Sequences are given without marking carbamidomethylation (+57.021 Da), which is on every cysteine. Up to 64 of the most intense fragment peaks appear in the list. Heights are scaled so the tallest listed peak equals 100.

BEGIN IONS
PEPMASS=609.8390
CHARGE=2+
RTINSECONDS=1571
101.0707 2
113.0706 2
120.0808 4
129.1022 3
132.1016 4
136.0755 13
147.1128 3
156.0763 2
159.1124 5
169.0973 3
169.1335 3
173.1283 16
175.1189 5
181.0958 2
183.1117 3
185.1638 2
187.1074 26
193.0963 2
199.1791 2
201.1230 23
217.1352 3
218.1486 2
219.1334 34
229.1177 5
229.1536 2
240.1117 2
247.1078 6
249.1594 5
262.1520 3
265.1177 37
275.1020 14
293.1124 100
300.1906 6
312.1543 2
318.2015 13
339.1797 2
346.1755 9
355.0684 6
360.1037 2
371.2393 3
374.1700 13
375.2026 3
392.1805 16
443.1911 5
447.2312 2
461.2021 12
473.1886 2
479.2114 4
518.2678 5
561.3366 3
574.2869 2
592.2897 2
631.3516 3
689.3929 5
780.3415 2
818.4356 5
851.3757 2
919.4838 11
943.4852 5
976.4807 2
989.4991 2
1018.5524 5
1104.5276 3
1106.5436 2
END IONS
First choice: SLVTEQSLVSR 99%
PTMs: none | Molecular formula: C51H91N15O19 | Precursor mass error: +1.5 ppm | Matched intensity: 17% | Bond coverage: 7 of 10 | Observed mass: 1217.663 Da | Peptide ends: one end was not made by the enzyme
Peaks accounted for: 175.1189 -> y_1, 262.1520 -> y_2, 561.3366 -> y_5, 689.3929 -> y_6, 818.4356 -> y_7, 919.4838 -> y_8, 1018.5524 -> y_9, 201.1230 -> b_2, 300.1906 -> b_3, 183.1117 -> b_2-H2O, 173.1283 -> a_2, 101.0707 -> imm Q

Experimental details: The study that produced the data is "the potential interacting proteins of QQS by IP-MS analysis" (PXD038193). The origin of the sample is Arabidopsis thaliana. Conditions of this sample: material: anthers; time: flower stage 12-15; genotype: QQS overexpression (35S:QQS-GFP); extract: anti-GFP immunoprecipitation. Peptides were generated by digestion with trypsin. Instrument used: LTQ. Fragmentation used: HCD.